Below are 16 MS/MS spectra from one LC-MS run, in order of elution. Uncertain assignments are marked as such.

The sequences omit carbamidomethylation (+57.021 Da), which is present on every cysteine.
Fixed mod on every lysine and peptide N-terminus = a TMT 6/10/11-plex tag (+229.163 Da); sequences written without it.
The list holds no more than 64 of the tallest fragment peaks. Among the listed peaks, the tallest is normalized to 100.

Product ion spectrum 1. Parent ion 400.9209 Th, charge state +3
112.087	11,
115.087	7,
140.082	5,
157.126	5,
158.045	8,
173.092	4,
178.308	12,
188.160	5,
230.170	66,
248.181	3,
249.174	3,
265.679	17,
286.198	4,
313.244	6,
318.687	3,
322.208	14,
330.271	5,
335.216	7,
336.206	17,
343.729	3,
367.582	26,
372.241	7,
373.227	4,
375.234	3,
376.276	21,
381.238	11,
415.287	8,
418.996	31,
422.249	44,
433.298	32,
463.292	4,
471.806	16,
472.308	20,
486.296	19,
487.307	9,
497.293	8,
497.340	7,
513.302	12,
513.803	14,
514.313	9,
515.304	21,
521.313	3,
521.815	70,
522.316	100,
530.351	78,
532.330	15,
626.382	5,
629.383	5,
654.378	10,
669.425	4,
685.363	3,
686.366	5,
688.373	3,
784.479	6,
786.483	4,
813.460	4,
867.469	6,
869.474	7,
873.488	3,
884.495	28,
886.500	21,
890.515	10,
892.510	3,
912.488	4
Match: VADRPGK
Estimated confidence: low, 55%
Other candidates: other (low, 45%)
Annotation:
y1 +K	376.276
y2 +G	433.298
y3 +P	530.351
y3++	265.679
y4++ +R	343.729
b3 +VAD	515.304
b4++ +R	336.206
y2-H2O	415.287
y4-NH3	669.425
y4-NH3++	335.216
b3-H2O	497.293
b4-NH3	654.378
a3	487.307
Imm-R-NH3	112.087
whole tag	230.170

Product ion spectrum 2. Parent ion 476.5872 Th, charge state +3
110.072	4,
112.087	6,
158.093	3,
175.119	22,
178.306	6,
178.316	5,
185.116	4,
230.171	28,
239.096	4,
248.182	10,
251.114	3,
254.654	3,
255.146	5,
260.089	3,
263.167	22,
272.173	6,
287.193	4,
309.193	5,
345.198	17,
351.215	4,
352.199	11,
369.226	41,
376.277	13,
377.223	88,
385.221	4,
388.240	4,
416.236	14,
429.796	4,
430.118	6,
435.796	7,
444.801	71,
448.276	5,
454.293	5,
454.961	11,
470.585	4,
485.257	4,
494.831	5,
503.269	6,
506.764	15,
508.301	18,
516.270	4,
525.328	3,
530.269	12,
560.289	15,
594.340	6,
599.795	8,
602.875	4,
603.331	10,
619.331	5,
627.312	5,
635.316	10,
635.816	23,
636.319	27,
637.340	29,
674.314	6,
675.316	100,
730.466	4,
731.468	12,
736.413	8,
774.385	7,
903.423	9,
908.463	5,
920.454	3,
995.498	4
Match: no confident match

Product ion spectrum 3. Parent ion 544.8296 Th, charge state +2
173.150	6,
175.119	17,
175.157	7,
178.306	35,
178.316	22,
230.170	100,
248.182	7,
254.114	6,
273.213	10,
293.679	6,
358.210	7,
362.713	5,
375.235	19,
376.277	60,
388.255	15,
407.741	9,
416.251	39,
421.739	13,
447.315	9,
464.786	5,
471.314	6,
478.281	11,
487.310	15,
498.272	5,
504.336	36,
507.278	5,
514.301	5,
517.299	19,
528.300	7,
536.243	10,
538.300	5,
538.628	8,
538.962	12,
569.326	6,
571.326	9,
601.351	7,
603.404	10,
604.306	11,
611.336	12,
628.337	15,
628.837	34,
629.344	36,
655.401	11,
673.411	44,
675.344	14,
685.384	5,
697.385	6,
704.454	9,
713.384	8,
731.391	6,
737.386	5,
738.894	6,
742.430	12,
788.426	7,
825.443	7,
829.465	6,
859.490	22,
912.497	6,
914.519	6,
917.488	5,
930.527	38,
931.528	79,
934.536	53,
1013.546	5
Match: no confident match
Part of the spectrum fits: NPSTISTTVQK (3+, m/z 545.32): y1 376.277, y2 504.336, b3 528.300, y3 603.404, b4 629.344, y4 704.454, b5 742.430, b6 829.465

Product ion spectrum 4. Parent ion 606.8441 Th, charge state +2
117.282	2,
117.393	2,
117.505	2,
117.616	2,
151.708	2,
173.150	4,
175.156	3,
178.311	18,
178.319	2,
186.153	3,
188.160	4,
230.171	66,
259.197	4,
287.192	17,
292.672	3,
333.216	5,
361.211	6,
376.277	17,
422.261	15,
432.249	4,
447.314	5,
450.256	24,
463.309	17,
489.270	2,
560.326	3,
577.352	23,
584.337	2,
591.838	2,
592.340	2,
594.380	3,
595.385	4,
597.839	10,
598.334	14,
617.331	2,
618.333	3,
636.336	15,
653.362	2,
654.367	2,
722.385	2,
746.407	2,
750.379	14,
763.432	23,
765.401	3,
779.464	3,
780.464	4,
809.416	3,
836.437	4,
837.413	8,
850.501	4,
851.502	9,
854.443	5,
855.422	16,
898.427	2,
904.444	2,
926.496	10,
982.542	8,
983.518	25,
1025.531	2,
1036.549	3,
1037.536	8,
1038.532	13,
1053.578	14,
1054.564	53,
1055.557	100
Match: GM(+15.99)ANFAK
Estimated confidence: medium, 70%
Other candidates: other (very low, 30%)
Annotation:
y1 +K	376.277
y2 +A	447.314
y3 +F	594.380
y5 +AN	779.464
y6 +M(+15.99)	926.496
b1 +G	287.192
b6	837.413
y3-NH3	577.352
a1	259.197
a6	809.416
prec-H2O++	597.839
prec-NH3++	598.334
whole tag	230.171

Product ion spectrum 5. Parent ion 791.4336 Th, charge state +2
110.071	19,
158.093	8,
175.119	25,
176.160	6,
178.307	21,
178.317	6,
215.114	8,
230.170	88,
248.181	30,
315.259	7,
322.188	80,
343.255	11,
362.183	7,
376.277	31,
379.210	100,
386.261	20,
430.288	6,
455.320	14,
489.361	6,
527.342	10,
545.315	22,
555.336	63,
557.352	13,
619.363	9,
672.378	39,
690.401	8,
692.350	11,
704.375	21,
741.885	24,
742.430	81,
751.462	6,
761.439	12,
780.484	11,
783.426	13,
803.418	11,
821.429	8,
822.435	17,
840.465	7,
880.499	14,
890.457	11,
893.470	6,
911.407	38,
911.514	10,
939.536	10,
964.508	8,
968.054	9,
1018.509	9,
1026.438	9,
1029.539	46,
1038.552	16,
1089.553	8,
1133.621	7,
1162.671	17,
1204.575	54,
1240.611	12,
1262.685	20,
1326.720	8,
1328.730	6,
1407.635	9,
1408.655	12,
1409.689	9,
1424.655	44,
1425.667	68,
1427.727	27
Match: LSDFEAANEK
Estimated confidence: fairly high, 85%
Other candidates: other (very low, 15%)
Chemical formula: C64[13C]8H114N14[15N]2O23; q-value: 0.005
Annotation:
y1 +K	376.277
y3 +NE	619.363
y4 +A	690.401
y5 +A	761.439
b1 +L	343.255
b2 +S	430.288
b3 +D	545.315
b5 +FE	821.429
b5-H2O	803.418
a1	315.259
whole tag	230.170

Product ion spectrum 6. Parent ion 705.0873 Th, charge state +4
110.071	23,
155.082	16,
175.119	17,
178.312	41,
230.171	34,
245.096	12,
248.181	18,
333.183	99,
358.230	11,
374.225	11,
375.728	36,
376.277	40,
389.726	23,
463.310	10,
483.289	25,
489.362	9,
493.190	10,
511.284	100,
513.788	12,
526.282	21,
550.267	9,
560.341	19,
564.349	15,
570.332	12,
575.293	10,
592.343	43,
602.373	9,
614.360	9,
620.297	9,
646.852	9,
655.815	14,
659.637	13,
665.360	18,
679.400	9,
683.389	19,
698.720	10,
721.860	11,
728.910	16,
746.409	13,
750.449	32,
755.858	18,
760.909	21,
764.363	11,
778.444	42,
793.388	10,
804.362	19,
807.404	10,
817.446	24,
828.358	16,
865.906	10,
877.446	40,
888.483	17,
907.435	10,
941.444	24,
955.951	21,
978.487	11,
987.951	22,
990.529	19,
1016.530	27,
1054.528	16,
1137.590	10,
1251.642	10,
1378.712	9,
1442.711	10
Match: none found

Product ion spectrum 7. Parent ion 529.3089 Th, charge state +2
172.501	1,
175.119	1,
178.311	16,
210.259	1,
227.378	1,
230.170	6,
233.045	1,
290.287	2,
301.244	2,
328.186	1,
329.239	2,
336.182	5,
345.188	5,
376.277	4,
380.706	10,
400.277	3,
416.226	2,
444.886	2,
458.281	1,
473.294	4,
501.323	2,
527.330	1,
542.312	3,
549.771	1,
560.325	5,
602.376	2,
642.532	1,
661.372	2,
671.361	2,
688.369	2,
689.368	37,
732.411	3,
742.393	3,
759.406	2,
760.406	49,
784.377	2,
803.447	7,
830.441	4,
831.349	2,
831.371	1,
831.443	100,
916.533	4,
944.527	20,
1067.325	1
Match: unidentified

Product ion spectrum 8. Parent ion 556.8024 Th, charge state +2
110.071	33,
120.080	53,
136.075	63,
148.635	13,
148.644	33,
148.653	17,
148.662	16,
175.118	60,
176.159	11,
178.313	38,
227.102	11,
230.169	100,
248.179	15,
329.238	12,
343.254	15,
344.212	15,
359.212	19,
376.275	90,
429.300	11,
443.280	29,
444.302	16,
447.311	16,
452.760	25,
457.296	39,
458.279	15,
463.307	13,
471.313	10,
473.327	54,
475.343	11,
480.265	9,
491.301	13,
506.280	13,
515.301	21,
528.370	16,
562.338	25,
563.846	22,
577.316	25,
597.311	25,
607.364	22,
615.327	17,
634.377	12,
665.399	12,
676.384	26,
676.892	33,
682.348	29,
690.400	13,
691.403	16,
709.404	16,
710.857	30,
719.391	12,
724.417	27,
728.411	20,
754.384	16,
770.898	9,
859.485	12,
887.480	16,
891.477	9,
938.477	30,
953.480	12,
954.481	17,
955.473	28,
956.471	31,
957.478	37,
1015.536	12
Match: EFAVFDR
Estimated confidence: low, 55%
Other candidates: other (low, 45%)
Annotation:
y1 +R	175.118
y6	754.384
b1 +E	359.212
b2 +F	506.280
b3 +A	577.316
b4 +V	676.384
b6 +FD	938.477
Imm-F	120.080
whole tag	230.169

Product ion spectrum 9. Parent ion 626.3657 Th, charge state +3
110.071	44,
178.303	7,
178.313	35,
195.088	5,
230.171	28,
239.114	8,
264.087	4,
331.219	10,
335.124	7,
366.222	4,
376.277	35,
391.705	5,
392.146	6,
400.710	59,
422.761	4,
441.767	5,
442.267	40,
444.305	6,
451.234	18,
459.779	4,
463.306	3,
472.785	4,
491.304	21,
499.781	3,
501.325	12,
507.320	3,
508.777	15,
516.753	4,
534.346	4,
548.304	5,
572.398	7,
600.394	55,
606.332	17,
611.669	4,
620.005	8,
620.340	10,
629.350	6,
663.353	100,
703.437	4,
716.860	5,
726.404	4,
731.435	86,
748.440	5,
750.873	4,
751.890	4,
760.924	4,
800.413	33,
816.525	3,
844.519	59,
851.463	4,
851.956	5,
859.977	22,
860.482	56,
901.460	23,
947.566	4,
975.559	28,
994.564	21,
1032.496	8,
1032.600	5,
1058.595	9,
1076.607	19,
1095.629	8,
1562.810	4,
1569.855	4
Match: no peptide assigned

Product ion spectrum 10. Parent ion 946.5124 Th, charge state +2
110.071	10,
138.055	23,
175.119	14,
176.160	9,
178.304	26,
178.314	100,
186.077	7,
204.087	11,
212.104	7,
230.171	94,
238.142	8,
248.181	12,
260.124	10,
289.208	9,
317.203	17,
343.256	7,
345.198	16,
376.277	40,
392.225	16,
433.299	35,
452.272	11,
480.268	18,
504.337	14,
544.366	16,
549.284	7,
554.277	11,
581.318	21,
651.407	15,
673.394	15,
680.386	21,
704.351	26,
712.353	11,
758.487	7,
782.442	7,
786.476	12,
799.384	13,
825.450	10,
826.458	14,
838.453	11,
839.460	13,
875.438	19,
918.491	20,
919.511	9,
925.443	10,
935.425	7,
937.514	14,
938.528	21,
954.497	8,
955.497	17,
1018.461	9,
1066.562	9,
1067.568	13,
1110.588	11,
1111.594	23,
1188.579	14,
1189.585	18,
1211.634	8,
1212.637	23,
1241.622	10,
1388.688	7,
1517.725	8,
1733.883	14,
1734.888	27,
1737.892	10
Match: SYTIMIRDFCK
Estimated confidence: low, 60%
Other candidates: other (low, 40%)
Annotation:
y1 +K	376.277
y5	954.497
b1 +S	317.203
b2 +Y	480.268
b3 +T	581.318
b5 +IM	825.450
b6 +I	938.528
a1	289.208
a2	452.272
prec-H2O++	937.514
whole tag	230.171

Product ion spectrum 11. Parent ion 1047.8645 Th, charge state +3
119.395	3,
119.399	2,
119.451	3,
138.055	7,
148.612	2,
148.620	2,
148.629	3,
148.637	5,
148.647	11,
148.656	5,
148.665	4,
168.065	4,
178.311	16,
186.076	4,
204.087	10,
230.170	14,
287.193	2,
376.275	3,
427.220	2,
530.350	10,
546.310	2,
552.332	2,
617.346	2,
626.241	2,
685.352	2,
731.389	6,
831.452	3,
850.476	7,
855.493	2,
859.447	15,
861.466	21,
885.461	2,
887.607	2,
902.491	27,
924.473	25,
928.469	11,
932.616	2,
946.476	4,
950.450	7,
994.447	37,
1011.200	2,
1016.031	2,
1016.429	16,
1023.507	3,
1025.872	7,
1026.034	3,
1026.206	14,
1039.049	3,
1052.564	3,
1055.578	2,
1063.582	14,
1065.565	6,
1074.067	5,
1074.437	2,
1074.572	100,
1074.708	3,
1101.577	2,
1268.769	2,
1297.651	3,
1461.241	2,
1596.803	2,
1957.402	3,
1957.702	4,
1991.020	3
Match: no peptide assigned

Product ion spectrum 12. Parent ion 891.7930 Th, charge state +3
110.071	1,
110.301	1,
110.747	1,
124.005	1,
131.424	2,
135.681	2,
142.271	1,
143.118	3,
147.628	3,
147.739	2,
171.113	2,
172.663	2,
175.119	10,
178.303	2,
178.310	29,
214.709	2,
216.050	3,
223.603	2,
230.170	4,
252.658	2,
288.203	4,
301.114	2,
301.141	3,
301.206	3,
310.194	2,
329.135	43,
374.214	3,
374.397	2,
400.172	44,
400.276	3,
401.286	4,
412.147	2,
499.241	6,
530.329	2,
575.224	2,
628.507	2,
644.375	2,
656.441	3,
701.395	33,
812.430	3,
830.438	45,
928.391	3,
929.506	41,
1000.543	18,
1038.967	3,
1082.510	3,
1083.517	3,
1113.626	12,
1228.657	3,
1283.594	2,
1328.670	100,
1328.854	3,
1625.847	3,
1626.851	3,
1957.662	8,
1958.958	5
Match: unassigned

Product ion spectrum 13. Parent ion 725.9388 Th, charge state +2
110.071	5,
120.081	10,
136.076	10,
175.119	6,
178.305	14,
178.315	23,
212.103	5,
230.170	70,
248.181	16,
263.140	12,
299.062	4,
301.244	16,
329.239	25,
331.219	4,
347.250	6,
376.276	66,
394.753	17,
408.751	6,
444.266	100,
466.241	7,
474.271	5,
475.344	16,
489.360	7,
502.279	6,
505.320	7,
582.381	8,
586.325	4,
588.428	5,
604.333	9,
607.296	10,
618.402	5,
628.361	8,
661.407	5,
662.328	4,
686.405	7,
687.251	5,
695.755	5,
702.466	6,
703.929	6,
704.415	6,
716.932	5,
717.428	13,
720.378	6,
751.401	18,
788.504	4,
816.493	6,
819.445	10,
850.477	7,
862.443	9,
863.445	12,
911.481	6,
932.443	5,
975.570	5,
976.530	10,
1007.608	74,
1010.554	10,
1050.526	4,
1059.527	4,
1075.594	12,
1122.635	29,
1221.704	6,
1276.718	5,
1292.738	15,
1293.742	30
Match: TNLQFLEK
Estimated confidence: medium, 70%
Other candidates: other (very low, 30%)
Annotation:
y1 +K	376.276
y2 +E	505.320
y3 +L	618.402
b1 +T	331.219
b4 +NLQ	686.405
b7 +FLE	1075.594
prec-H2O++	716.932
prec-NH3++	717.428
Imm-F	120.081
whole tag	230.170

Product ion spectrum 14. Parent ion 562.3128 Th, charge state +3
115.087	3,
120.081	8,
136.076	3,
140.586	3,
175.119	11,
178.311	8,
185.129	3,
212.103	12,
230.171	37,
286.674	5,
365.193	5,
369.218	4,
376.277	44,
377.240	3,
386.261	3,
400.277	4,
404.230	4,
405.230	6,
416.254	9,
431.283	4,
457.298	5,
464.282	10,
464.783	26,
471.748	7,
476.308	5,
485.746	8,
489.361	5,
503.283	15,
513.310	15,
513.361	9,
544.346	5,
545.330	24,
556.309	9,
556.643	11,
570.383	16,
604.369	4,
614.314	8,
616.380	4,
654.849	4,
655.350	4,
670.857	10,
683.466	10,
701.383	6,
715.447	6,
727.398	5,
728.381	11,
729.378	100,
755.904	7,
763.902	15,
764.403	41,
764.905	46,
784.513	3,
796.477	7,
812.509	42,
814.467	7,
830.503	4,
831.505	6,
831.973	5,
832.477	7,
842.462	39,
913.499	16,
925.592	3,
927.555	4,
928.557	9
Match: no reliable match

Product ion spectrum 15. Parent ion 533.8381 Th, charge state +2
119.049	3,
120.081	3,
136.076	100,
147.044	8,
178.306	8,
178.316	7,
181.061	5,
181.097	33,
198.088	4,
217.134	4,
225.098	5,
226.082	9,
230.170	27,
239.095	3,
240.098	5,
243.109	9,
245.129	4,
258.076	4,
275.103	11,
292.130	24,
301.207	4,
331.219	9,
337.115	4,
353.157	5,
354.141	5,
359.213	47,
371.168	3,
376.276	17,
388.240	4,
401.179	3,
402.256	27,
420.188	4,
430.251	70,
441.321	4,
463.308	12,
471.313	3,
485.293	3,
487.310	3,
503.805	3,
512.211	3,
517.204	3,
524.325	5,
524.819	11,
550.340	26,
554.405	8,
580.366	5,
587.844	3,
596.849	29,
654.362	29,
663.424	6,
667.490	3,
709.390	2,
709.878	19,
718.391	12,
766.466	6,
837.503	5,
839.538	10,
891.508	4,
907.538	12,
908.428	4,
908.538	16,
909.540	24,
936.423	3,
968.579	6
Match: unidentified

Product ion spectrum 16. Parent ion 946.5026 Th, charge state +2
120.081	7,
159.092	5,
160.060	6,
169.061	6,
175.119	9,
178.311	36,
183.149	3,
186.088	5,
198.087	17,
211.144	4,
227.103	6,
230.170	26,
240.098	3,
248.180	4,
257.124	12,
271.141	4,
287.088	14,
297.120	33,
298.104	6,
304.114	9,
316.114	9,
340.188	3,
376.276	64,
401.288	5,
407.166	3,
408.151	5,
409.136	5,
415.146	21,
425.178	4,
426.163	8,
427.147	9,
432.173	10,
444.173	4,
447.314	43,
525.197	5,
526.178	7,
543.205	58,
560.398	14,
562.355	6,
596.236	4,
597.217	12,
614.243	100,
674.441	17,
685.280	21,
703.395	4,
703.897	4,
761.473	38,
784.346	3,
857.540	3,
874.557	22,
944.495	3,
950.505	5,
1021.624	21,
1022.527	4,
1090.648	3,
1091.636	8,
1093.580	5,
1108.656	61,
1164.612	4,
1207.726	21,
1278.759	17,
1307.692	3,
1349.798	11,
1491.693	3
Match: no confident match

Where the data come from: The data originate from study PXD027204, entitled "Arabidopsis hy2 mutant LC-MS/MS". The analysed material came from Arabidopsis thaliana. The sample: strain: Col-4; material: seedlings; genotype: wild type; medium: half-strength Murashige and Skoog, 1% sucrose, agar; fraction: 5. Digestion of the proteins employed trypsin. Instrument used: Orbitrap Fusion Lumos. Fragmentation used: HCD.